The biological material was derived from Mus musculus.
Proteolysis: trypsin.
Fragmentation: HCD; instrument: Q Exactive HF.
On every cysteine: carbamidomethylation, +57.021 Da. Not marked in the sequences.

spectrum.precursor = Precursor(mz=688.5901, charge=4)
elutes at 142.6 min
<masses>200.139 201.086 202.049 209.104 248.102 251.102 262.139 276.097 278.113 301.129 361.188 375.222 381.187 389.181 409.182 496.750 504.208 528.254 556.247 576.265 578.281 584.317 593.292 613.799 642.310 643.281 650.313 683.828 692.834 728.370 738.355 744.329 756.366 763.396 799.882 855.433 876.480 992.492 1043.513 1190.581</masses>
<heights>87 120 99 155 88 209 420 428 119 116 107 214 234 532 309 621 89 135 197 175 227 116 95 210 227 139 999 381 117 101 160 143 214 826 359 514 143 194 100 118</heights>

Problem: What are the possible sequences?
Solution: AEAHFSLVHYAGTVDYNIIGW[Dioxidation]LDK, probability 90%

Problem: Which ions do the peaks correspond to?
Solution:
- 650.313: y5+
- 763.396: y6+
- 496.750: b9++
- 389.181: int. IGW[Dioxidation]
- 855.433: b8+
- 276.097: int. GW[Dioxidation]
- 262.139: y2+
- 683.828: b13-H2O++
- 799.882: b15++
- 409.182: b4+
- 381.187: a4+
- 578.281: b10++
- 642.310: b12++
- 756.366: b7+
- 375.222: y3+
- 613.799: b11++
- 556.247: b5+
- 992.492: b9+
- 576.265: y4-NH3+
- 738.355: b7-H2O+
- 209.104: int. AH
- 876.480: y7+
- 643.281: b6+
- 528.254: a5+
- 201.086: b2+
- 278.113: int. YN
- 692.834: b13++
- 301.129: int. HY
- 728.370: a7+
- 593.292: y4+
- 504.208: int. GW[Dioxidation]LD
- 248.102: int. GW[Dioxidation]-CO

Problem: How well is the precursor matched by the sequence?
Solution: Theoretical m/z 688.5908; mass error -1.0 ppm.

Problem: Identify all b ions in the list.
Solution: b2, b4, b5, b6, b7, b8, b9, b10, b11, b12, b13 and b15.